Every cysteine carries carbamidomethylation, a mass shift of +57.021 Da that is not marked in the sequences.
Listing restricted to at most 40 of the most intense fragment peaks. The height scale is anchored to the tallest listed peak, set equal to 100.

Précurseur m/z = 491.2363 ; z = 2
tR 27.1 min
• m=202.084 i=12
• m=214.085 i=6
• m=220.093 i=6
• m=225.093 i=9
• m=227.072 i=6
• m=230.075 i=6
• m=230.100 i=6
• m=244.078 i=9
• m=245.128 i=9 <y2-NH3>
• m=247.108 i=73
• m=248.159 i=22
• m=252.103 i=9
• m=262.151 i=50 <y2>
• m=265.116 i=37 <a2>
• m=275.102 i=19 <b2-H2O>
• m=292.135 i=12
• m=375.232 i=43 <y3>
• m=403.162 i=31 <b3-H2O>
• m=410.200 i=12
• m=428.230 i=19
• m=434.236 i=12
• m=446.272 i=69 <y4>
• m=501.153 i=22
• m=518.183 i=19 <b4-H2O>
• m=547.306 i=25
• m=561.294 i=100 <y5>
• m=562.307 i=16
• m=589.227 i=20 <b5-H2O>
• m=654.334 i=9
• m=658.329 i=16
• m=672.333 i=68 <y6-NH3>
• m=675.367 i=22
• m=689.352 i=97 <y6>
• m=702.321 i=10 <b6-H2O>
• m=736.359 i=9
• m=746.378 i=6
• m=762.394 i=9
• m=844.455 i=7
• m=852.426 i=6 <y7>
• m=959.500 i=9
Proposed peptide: EYQDALSR
Posterior probability: 99%
Also possible: nothing close
Elemental formula: C41H64N12O16; Error: +1.8 ppm; Bonds covered: 6 of 7; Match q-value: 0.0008; Measured neutral mass: 980.458 Da; Order not shown by the fragments: S7-R8

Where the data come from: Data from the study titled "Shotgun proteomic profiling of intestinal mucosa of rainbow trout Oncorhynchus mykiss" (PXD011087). Sample species: Oncorhynchus mykiss. Experimental condition: material: posterior intestinal mucosa; treatment: Yersinia ruckeri biotype 2 (A7959-11) bath exposure; time: 3 days post exposure; extract: FASP tryptic digest. Enzymatic digestion was performed using trypsin. The mass spectrometer used for acquisition was TripleTOF 5600.